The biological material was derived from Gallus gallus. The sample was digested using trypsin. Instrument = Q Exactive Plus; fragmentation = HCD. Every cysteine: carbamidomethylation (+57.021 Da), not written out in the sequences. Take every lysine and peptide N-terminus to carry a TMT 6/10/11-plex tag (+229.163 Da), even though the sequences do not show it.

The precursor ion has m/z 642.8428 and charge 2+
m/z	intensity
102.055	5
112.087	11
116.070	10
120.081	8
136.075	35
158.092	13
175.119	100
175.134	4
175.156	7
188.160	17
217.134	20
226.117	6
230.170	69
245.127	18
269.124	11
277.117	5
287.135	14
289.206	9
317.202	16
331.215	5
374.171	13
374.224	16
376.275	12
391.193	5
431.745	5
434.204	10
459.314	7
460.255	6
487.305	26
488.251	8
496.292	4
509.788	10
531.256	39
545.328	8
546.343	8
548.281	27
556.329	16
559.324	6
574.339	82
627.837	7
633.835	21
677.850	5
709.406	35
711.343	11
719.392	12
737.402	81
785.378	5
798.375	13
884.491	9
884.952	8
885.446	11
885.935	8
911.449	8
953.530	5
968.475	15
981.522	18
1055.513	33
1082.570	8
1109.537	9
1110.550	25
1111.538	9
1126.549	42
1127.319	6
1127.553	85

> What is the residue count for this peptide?
Length: 9 residues.

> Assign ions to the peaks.
y1	175.119
y4	548.281
y5	711.343
y6	798.375
y8	968.475
b1	317.202
b2	374.224
b3	487.305
b4	574.339
b5	737.402
b7	981.522
y1-NH3	158.092
y2-NH3	287.135
y3-NH3	434.204
y4-NH3	531.256
b4-H2O	556.329
b5-H2O	719.392
a1	289.206
a3	459.314
a4	546.343
a5	709.406
a7	953.530
p-H2O²⁺	633.835
int. PF-CO	217.134
int. PF	245.127
int. FE	277.117
int. PFE	374.171
E immonium	102.055
R-NH3 immonium	112.087
F immonium	120.081
Y immonium	136.075
tag ion	230.170

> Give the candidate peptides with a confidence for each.
SGLSYPFER (confident)